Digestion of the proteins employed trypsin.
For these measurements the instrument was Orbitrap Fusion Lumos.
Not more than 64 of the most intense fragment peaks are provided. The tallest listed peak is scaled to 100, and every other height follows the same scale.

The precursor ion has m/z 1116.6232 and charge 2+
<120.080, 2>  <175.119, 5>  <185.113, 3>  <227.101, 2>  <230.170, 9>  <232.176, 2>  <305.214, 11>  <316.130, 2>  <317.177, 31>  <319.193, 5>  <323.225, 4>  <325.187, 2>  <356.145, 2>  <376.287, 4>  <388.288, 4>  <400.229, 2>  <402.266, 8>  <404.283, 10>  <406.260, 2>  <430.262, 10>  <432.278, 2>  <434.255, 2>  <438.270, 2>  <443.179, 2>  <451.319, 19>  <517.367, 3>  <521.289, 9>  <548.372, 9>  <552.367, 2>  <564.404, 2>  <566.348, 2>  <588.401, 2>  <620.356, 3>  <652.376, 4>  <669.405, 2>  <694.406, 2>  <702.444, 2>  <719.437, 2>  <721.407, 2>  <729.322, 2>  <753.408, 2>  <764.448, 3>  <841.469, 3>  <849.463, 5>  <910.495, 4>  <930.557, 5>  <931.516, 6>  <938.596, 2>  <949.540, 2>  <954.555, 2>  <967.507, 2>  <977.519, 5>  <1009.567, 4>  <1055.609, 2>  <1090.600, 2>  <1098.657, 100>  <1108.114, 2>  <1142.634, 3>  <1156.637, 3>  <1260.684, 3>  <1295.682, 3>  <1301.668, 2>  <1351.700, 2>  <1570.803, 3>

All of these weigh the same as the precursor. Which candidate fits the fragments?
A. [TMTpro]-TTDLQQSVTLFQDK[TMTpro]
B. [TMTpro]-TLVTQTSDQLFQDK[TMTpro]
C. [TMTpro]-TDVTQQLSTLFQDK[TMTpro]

C, namely [TMTpro]-TDVTQQLSTLFQDK[TMTpro]. How many b and y ions does each candidate match? 7 for A, 6 for B and 14 for C.

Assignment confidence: confident
Matched peaks:
120.080,immonium F
305.214,intact tag
406.260,b1
451.319,y1
521.289,b2
566.348,y2
620.356,b3
694.406,y3
721.407,b4
841.469,y4
849.463,b5
954.555,y5
977.519,b6
1055.609,y6
1090.600,b7
1108.114,prec-NH3++
1142.634,y7
1260.684,b9-H2O